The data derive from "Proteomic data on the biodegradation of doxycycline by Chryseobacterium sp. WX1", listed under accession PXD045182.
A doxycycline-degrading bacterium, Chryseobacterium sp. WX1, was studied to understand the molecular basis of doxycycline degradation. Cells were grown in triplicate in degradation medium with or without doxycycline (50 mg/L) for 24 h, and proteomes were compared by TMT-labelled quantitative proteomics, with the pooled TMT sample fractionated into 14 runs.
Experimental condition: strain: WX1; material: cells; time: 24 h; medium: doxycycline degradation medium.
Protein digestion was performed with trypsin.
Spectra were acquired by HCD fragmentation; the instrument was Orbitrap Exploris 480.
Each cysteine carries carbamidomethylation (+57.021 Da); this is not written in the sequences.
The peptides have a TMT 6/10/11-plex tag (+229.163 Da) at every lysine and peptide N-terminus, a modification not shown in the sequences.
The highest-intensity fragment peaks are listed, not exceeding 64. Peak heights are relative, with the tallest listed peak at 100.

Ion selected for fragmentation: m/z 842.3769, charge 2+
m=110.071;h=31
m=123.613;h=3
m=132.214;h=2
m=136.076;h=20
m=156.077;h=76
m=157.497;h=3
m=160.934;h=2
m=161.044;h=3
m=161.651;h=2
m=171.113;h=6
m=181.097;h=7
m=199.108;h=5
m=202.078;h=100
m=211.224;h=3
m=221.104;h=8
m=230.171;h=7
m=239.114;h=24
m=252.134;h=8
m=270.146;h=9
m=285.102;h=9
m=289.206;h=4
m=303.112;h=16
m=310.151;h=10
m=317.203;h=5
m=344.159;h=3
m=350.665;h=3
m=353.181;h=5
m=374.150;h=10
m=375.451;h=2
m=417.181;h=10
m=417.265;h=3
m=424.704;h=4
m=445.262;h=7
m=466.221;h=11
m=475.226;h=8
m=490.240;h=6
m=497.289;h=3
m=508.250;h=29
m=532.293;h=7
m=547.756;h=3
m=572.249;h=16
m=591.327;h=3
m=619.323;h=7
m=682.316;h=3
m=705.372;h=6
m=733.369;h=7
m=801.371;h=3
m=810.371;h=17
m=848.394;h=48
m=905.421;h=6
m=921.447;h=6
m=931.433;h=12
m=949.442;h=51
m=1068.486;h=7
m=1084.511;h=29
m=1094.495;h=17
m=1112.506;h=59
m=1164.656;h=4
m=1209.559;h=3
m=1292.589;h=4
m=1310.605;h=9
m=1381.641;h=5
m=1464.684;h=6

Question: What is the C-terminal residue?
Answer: The residue is histidine (H).

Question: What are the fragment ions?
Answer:
- y1, 156.077
- y2, 303.112
- y3, 374.150
- y5, 572.249
- b1, 317.203
- b2, 445.262
- b3, 532.293
- b4, 619.323
- b5, 733.369
- b6, 848.394
- b7, 949.442
- b8, 1112.506
- b9, 1209.559
- b10, 1310.605
- b11, 1381.641
- y2-CH4SO, 239.114
- y2-H2O, 285.102
- y3-CH4SO, 310.151
- y5-CH4SO, 508.250
- b7-H2O, 931.433
- b8-H2O, 1094.495
- b10-H2O, 1292.589
- b12-CH4SO, 1464.684
- a1, 289.206
- a2, 417.265
- a4, 591.327
- a5, 705.372
- a7, 921.447
- a8, 1084.511
- int. PT-CO, 171.113
- int. PT-H2O, 181.097
- int. PT, 199.108
- int. PTA-H2O, 252.134
- int. PTA, 270.146
- int. PTAM(+15.99), 417.181
- H immonium, 110.071
- Y immonium, 136.076
- whole tag, 230.171

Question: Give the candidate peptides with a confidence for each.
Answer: SQSSNDTYPTAM(+15.99)H (almost certain, 99%)